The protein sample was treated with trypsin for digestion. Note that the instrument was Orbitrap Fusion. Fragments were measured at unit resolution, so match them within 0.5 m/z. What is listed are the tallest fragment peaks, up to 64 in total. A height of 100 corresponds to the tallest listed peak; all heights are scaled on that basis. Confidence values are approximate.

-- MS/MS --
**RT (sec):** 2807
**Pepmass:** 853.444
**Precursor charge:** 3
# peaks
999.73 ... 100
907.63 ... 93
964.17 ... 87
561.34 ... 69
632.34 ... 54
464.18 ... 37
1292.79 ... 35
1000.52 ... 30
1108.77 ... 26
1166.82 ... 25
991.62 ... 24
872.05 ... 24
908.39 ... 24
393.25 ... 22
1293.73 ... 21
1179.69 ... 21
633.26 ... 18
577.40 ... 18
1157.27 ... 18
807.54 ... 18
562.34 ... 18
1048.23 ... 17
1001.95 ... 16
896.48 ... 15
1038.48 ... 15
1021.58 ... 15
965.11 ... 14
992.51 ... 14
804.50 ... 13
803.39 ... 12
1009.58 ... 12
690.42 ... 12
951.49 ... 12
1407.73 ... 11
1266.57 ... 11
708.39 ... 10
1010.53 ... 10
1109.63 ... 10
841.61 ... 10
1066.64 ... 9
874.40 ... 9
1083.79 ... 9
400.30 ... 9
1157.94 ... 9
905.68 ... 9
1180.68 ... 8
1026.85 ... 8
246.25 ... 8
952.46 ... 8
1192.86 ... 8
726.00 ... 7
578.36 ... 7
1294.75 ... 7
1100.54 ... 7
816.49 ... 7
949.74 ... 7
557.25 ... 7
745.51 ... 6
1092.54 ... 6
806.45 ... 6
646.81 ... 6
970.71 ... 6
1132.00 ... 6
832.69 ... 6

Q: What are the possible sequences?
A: LLDTNPLEIVAIDLSDQMLAM(+15.99)AR (confidence 98%)

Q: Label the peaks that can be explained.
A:
mz,ion
246.25,y2
393.25,y3
464.18,y4
577.40,y5
708.39,y6
951.49,y8
1038.48,y9
1266.57,y11
726.00,y13++
1001.95,y18++
1166.82,y21++
557.25,b5
1009.58,b9
1179.69,b11
1292.79,b12
646.81,b12++
1407.73,b13
804.50,b15++
1048.23,b19++
1083.79,b20++
1157.27,b21++
1192.86,b22++
690.42,y12++ or y6-H2O
896.48,b8 or y16++
991.62,b9-H2O or b18++
578.36,y5 M+1
952.46,y8 M+1
1010.53,b9 M+1
1180.68,b11 M+1
1293.73,b12 M+1

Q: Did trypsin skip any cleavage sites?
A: Missed sites: 0.

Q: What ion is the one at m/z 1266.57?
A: m/z 1266.57 corresponds to y11, i.e. the last 11 residues (DLSDQMLAMAR), charge 1+.

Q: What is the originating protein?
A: Class I SAM-dependent methyltransferase (PTZ04_09205, A0ABT5UNC2), residues 57 to 79 (other genes whose proteins hold it: 1).